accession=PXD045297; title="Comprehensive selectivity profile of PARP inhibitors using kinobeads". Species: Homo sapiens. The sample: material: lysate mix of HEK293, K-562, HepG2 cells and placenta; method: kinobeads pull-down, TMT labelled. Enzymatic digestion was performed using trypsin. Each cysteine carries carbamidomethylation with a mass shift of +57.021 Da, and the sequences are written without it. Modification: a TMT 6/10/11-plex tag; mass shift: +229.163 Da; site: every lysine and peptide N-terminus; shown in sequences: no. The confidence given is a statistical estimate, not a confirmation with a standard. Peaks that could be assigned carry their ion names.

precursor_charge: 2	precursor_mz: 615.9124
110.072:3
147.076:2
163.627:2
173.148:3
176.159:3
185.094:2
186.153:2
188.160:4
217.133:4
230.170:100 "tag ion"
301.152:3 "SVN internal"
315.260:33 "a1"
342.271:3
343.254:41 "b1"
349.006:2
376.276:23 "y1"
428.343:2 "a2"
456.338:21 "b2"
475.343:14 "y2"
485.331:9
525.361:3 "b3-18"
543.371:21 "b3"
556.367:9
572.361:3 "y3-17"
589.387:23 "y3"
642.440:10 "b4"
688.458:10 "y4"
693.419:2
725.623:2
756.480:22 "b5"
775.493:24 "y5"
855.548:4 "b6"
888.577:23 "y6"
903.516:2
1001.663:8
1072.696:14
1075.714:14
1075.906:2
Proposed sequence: ILSVNVK, 99%
Elemental formula: C51[13C]8H105N11[15N]2O14
Residues whose order the peaks leave open: none